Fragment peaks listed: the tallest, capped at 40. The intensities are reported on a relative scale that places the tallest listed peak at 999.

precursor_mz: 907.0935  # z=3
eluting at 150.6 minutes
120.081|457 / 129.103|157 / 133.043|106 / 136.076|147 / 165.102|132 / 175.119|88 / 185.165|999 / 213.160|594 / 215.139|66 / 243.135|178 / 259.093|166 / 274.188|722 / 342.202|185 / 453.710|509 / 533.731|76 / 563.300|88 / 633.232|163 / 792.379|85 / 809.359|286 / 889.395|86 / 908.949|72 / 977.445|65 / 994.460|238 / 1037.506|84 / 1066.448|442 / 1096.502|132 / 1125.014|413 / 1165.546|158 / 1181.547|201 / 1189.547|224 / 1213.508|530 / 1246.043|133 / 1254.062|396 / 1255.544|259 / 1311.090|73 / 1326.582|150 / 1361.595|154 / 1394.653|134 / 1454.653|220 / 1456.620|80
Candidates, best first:
#1 VLEEGGFFEEKGAIFC(cam)PPC(cam)YDVR	very strong
Calculated mass: 2718.2458 Da; Precursor error: +4.7 ppm; Intensity explained: 80%; Bond coverage: 13 of 22; Source protein: PDZ and LIM domain protein 7 (PDLIM7, Q9NR12); Species: Homo sapiens; Stretches of unproven order: V1-L2, G6-F7, F8-K11, G12-A13, P18-D21
What each peak is: 175.119 [y_1], 274.188 [y_2], 809.359 [y_6], 453.710 [y_7(2+)], 1066.448 [y_8], 533.731 [y_8(2+)], 1213.508 [y_9], 1326.582 [y_10], 1454.653 [y_12], 994.460 [y_16(2+)], 1096.502 [y_18(2+)], 1125.014 [y_19(2+)], 1189.547 [y_20(2+)], 1254.062 [y_21(2+)], 213.160 [b_2], 342.202 [b_3], 889.395 [y_7-NH3], 185.165 [a_2], 215.139 [int(LE-CO)], 243.135 [int(LE)], 259.093 [int(EE)], 633.232 [int(PPC(cam)YD)], 120.081 [imm(F)], 133.043 [imm(C(cam))], 136.076 [imm(Y)]

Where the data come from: The sample was prepared from Homo sapiens. Recorded for this sample: material: prostate tissue, FFPE radical prostatectomy; extract: whole cell protein extract, FASP digest; method: super-SILAC spike-in, SAX fractionation, Q Exactive. The peptides come from proteins digested with trypsin. Note that fragmentation was by HCD.